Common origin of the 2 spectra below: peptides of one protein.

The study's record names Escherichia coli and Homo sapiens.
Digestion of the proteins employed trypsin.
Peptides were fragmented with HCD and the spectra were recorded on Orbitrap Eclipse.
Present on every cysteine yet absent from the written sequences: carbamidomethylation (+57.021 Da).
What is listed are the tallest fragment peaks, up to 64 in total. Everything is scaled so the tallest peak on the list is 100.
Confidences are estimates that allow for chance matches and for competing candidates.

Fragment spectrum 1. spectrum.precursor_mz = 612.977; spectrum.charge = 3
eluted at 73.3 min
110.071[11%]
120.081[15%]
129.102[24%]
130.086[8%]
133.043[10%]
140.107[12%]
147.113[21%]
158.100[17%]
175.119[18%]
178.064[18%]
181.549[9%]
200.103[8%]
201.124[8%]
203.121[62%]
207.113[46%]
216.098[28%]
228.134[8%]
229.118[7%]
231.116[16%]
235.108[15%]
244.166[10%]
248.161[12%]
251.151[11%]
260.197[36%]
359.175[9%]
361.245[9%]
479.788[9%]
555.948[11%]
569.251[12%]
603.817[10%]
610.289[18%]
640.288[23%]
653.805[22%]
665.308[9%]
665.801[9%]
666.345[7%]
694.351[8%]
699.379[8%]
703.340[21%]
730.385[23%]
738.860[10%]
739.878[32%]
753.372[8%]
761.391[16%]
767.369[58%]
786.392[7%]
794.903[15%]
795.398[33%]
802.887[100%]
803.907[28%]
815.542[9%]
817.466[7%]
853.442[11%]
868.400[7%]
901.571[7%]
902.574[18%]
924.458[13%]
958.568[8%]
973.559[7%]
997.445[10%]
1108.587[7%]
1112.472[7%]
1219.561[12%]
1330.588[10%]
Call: MVQFEEN[+0.9840]GRKEIDIK [strong, 95%]
Ion assignments:
110.071[11%] [unknown]
120.081[15%] [imm(F)]
129.102[24%] [y1-18]
130.086[8%] [y1-17]
133.043[10%] [unknown]
140.107[12%] [unknown]
147.113[21%] [y1]
158.100[17%] [unknown]
175.119[18%] [unknown]
178.064[18%] [unknown]
181.549[9%] [unknown]
200.103[8%] [unknown]
201.124[8%] [unknown]
203.121[62%] [a2]
207.113[46%] [unknown]
216.098[28%] [unknown]
228.134[8%] [unknown]
229.118[7%] [unknown]
231.116[16%] [b2]
235.108[15%] [unknown]
244.166[10%] [unknown]
248.161[12%] [unknown]
251.151[11%] [unknown]
260.197[36%] [y2]
359.175[9%] [b3]
361.245[9%] [unknown]
479.788[9%] [y8^2]
555.948[11%] [unknown]
569.251[12%] [unknown]
603.817[10%] [unknown]
610.289[18%] [unknown]
640.288[23%] [unknown]
653.805[22%] [unknown]
665.308[9%] [unknown]
665.801[9%] [unknown]
666.345[7%] [y11^2]
694.351[8%] [unknown]
699.379[8%] [unknown]
703.340[21%] [unknown]
730.385[23%] [unknown]
738.860[10%] [unknown]
739.878[32%] [y12^2]
753.372[8%] [unknown]
761.391[16%] [unknown]
767.369[58%] [unknown]
786.392[7%] [unknown]
794.903[15%] [y13-18^2]
795.398[33%] [y13-17^2]
802.887[100%] [unknown]
803.907[28%] [y13^2]
815.542[9%] [unknown]
817.466[7%] [unknown]
853.442[11%] [y14^2]
868.400[7%] [unknown]
901.571[7%] [unknown]
902.574[18%] [unknown]
924.458[13%] [unknown]
958.568[8%] [y8]
973.559[7%] [unknown]
997.445[10%] [unknown]
1108.587[7%] [unknown]
1112.472[7%] [unknown]
1219.561[12%] [unknown]
1330.588[10%] [unknown]

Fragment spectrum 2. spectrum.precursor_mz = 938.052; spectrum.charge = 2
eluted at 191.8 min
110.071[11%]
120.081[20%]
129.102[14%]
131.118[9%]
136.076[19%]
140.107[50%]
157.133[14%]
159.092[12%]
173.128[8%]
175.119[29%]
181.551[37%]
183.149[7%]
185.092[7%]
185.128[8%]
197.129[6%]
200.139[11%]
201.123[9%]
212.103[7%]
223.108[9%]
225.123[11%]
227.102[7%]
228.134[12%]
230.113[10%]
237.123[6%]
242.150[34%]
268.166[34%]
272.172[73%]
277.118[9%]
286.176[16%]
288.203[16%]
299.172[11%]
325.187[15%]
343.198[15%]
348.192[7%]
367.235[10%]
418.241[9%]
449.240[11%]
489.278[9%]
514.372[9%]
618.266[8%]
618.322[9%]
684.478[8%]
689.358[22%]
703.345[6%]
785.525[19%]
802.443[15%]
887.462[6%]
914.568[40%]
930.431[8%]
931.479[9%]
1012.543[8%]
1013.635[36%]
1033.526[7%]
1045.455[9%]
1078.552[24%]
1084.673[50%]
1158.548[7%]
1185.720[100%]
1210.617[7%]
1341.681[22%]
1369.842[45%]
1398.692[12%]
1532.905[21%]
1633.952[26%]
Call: LQTYK[+56.0262]TAVETAVLLLR [strong, 90%]
Ion assignments:
110.071[11%] [unknown]
120.081[20%] [unknown]
129.102[14%] [unknown]
131.118[9%] [unknown]
136.076[19%] [imm(Y)]
140.107[50%] [unknown]
157.133[14%] [unknown]
159.092[12%] [unknown]
173.128[8%] [unknown]
175.119[29%] [y1]
181.551[37%] [unknown]
183.149[7%] [unknown]
185.092[7%] [unknown]
185.128[8%] [unknown]
197.129[6%] [unknown]
200.139[11%] [unknown]
201.123[9%] [unknown]
212.103[7%] [internal QT-18]
223.108[9%] [unknown]
225.123[11%] [b2-17]
227.102[7%] [unknown]
228.134[12%] [unknown]
230.113[10%] [internal QT]
237.123[6%] [unknown]
242.150[34%] [b2]
268.166[34%] [internal K[+56.0262]T-18]
272.172[73%] [unknown]
277.118[9%] [unknown]
286.176[16%] [internal K[+56.0262]T]
288.203[16%] [y2]
299.172[11%] [unknown]
325.187[15%] [b3-18]
343.198[15%] [b3]
348.192[7%] [internal YK[+56.0262]]
367.235[10%] [unknown]
418.241[9%] [unknown]
449.240[11%] [internal TYK[+56.0262]]
489.278[9%] [unknown]
514.372[9%] [y4]
618.266[8%] [unknown]
618.322[9%] [unknown]
684.478[8%] [y6]
689.358[22%] [unknown]
703.345[6%] [unknown]
785.525[19%] [y7]
802.443[15%] [unknown]
887.462[6%] [unknown]
914.568[40%] [y8]
930.431[8%] [unknown]
931.479[9%] [unknown]
1012.543[8%] [unknown]
1013.635[36%] [y9]
1033.526[7%] [unknown]
1045.455[9%] [unknown]
1078.552[24%] [unknown]
1084.673[50%] [y10]
1158.548[7%] [unknown]
1185.720[100%] [y11]
1210.617[7%] [unknown]
1341.681[22%] [unknown]
1369.842[45%] [y12]
1398.692[12%] [unknown]
1532.905[21%] [y13]
1633.952[26%] [y14]

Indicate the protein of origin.
T-complex protein 1 subunit gamma (CCT3, P49368, Homo sapiens).

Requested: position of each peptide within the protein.
MVQFEENGRKEIDIK (182-196), LQTYKTAVETAVLLLR (503-518).

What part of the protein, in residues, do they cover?
Out of 545 residues, 31; that is 6%.